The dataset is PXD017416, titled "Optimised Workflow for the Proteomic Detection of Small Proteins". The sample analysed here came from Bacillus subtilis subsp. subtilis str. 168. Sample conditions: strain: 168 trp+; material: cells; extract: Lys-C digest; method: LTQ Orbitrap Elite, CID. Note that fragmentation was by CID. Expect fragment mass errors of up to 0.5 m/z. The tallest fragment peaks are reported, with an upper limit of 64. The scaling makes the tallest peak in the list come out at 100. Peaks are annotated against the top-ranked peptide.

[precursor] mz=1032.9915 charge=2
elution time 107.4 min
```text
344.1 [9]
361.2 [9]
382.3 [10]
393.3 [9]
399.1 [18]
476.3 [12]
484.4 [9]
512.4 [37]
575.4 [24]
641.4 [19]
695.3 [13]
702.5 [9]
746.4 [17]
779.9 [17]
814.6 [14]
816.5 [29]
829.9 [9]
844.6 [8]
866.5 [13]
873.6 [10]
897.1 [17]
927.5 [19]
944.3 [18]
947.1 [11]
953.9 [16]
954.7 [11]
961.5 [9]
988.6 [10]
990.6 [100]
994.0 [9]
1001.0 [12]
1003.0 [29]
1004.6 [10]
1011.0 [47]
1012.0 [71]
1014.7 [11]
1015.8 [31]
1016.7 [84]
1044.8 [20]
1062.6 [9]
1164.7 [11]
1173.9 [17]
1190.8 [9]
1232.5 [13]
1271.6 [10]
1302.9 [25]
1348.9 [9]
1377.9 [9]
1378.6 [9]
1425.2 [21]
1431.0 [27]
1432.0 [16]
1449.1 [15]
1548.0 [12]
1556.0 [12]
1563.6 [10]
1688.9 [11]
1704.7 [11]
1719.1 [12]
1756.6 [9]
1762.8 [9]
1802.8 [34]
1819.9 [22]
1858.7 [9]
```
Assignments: 344.1 = b(3)+ | 361.2 = y(3)+ | 476.3 = y(4)+ | 575.4 = y(5)+ | 746.4 = b(6)-NH3+ | 816.5 = y(7)+ | 897.1 = y(15)++ | 1004.6 = b(8)-NH3+ | 1044.8 = y(9)+ | 1173.9 = y(10)+ | 1232.5 = b(10)-NH3+ | 1302.9 = y(11)+ | 1377.9 = b(11)+ | 1431.0 = y(12)+ | 1432.0 = y(12)+ isotope | 1802.8 = b(15)-NH3+ | 1819.9 = b(15)+
Suggested sequence: [Carbamyl]-NDAYKQEELDQIVDDVK (prob. 0.90)
Mods: carbamylation on the N-terminus; Chemical formula: C87H137N23O35; Theoretical neutral mass: 2063.9647 Da; Mass error: +1.8 ppm; Share of listed intensity explained: 26%; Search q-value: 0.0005; Species: Bacillus subtilis; Order not shown by the fragments: N1-D2, Y4-K5, L9-D10, V16-K17